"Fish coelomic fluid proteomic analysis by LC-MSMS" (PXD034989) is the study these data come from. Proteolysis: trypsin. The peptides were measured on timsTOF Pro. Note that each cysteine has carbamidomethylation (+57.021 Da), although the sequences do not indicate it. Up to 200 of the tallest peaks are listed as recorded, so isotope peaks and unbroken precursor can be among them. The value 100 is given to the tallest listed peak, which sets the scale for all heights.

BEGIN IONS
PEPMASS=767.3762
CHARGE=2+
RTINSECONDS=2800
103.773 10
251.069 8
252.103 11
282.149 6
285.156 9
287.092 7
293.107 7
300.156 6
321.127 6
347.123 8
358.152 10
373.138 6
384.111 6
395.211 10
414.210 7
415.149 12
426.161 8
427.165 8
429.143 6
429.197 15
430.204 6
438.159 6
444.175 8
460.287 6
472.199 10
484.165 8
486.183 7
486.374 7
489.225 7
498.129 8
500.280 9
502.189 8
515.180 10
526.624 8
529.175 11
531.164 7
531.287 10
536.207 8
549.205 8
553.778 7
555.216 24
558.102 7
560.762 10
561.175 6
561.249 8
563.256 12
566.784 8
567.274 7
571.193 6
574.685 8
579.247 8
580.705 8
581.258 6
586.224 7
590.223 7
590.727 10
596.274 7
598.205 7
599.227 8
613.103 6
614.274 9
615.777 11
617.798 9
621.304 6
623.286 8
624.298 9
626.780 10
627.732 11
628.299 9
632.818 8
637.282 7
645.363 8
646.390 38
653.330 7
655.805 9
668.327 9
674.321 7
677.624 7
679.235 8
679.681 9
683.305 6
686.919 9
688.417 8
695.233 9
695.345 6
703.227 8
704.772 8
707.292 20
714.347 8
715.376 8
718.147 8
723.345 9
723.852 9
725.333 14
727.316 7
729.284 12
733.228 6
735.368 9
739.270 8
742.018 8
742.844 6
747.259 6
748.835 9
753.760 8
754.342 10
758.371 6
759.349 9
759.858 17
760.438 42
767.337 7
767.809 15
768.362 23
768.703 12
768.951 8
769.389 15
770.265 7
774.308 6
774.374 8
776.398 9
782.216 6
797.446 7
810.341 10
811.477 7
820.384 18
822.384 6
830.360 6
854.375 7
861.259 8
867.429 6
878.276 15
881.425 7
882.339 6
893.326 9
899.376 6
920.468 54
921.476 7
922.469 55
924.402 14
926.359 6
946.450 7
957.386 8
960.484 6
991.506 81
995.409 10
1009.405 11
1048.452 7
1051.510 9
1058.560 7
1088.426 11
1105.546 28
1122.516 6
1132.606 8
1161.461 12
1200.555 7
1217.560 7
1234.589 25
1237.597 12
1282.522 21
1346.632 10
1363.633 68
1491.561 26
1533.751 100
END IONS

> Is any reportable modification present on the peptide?
No, none to report.

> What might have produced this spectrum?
{"AVEENACNCLLLK": 0.99}

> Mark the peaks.
300.16: b3; 429.20: b4; 430.20: b4 isotope; 444.18: int EENA; 472.20: int VEEN; 614.27: b6; 617.80: y10 2+; 646.39: y5; 723.35: y12-NH3 2+; 723.85: y12-NH3 2+ isotope; 758.37: prec-H2O 2+; 760.44: y6; 774.31: b7; 920.47: y7; 921.48: y7 isotope; 991.51: y8; 1105.55: y9; 1161.46: b10; 1217.56: y10-NH3; 1234.59: y10; 1363.63: y11

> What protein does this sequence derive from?
phosphopyruvate hydratase (eno1b, A0A8C9ZJW5, Sander lucioperca), residues 328 to 340.

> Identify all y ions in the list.
y5, y6, y7, y8, y9, y10 and y11.

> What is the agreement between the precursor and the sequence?
The deviation from the calculated m/z of 767.3736 is +3.4 ppm.

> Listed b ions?
b3, b4, b6, b7 and b10.